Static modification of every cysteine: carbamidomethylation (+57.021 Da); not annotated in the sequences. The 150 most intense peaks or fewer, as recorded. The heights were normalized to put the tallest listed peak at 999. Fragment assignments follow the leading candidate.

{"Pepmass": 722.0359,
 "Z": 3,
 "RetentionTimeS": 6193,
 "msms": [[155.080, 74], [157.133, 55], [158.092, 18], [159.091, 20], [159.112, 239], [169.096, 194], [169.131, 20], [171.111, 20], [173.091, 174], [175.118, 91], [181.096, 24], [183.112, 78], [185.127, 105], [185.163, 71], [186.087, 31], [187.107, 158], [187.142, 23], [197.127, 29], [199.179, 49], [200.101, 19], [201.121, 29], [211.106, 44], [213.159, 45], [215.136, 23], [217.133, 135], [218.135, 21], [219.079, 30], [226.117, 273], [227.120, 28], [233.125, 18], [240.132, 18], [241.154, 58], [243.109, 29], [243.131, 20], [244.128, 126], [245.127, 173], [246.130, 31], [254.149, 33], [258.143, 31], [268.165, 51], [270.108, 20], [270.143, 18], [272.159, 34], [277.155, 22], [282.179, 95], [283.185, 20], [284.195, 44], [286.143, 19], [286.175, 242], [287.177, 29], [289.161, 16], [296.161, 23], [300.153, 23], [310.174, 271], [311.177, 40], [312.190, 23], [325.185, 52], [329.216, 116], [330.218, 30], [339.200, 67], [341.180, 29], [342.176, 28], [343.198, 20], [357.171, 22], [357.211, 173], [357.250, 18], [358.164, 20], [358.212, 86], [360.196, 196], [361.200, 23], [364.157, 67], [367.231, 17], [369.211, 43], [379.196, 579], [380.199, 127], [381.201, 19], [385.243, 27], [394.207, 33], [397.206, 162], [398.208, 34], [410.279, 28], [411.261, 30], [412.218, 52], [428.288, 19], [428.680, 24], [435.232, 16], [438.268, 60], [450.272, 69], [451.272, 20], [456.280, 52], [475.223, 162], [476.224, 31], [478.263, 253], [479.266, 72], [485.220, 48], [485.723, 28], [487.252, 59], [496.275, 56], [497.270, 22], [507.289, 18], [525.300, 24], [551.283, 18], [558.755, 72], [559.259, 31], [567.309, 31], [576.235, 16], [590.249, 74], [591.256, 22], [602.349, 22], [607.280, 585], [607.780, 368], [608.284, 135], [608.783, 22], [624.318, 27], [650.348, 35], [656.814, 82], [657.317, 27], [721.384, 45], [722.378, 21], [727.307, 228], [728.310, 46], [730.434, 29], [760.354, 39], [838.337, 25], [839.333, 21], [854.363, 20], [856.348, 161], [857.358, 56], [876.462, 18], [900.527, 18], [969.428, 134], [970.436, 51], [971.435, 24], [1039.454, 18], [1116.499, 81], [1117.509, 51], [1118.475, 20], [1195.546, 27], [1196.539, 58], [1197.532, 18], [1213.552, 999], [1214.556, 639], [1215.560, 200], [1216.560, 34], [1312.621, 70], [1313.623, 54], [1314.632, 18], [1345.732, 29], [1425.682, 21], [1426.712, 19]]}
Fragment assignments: 155.080 (AT-H2O internal) | 157.133 (AL-CO internal) | 158.092 (y1-NH3) | 159.112 (VS-CO internal) | 169.096 (VS-H2O internal) | 169.131 (VP-CO internal) | 171.111 (VA internal) | 173.091 (AT internal) | 175.118 (y1) | 183.112 (a2) | 185.127 (AL internal) | 185.163 (LV-CO internal) | 186.087 (AN internal) | 187.107 (VS internal) | 197.127 (VP internal) | 211.106 (b2) | 213.159 (LV internal) | 215.136 (LE-CO internal) | 217.133 (PF-CO internal) | 218.135 (PF-CO internal isotope) | 226.117 (ATA-H2O internal) | 227.120 (ATA-H2O internal isotope) | 240.132 (SVA-H2O internal) | 243.131 (LE internal) | 244.128 (ATA internal) | 245.127 (PF internal) | 246.130 (PF internal isotope) | 254.149 (VAT-H2O internal) | 258.143 (SVA internal) | 268.165 (VVS-H2O internal) | 272.159 (VAT internal) | 282.179 (a3) | 283.185 (a3 isotope) | 284.195 (ALV internal) | 286.175 (VVS internal) | 287.177 (VVS internal isotope) | 289.161 (y2) | 310.174 (b3) | 311.177 (b3 isotope) | 343.198 (VATA internal) | 357.211 (VSVA internal) | 358.212 (PFL internal) | 360.196 (y3) | 361.200 (y3 isotope) | 364.157 (y6^2) | 369.211 (a4) | 379.196 (b4-H2O) | 380.199 (b4-H2O isotope) | 381.201 (b4-H2O 2nd isotope) | 385.243 (VVSV internal) | 397.206 (b4) | 398.208 (b4 isotope) | 428.680 (y7^2) | 475.223 (y4) | 476.224 (y4 isotope) | 478.263 (b5-H2O) | 479.266 (b5-H2O isotope) | 485.220 (y8^2) | 485.723 (y8^2 isotope) | 487.252 (PFLE internal) | 496.275 (b5) | 558.755 (y9^2) | 559.259 (y9^2 isotope) | 567.309 (b6) | 590.249 (y5) | 591.256 (y5 isotope) | 607.280 (y10^2) | 607.780 (y10^2 isotope) | 608.284 (y10^2 2nd isotope) | 608.783 (y10^2 3rd isotope) | 650.348 (b7-H2O) | 656.814 (y11^2) | 657.317 (y11^2 isotope) | 727.307 (y6) | 728.310 (y6 isotope) | 838.337 (y7-H2O) | 839.333 (y7-H2O isotope) | 856.348 (y7) | 857.358 (y7 isotope) | 969.428 (y8) | 970.436 (y8 isotope) | 971.435 (y8 2nd isotope) | 1116.499 (y9) | 1117.509 (y9 isotope) | 1195.546 (y10-H2O) | 1213.552 (y10) | 1214.556 (y10 isotope) | 1215.560 (y10 2nd isotope) | 1216.560 (y10 3rd isotope) | 1312.621 (y11) | 1313.623 (y11 isotope) | 1314.632 (y11 2nd isotope)
Top hit: [Gln->pyro-Glu]-QVVSVATALVPFLEHDDANR - 99%
Modified residues: cyclisation to pyroglutamate on the N-terminus
Theoretical neutral mass: 2163.0960 Da
Precursor mass error: -4.7 ppm
Matched intensity: 85%
Bond coverage: 16 of 19
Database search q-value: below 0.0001
Measured neutral mass: 2163.086 Da
Residues whose order the peaks leave open: Q1-V2, T7-L9

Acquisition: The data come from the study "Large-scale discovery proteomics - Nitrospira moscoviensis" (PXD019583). Species of origin: Nitrospira moscoviensis. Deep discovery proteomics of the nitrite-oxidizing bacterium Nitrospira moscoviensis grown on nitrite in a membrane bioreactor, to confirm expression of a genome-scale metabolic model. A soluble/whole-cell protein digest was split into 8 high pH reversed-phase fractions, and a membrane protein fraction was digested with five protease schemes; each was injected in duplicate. Experimental condition: run type: fraction series; strain: M-1; genome: NZ_CP011801.1; material: cells; medium: NOB mineral salts medium with nitrite; setting: membrane bioreactor, steady state; extract: soluble protein fraction, high pH reversed-phase fractionated; fraction: high pH fraction 6. The protein sample was treated with trypsin for digestion. Run on Q Exactive.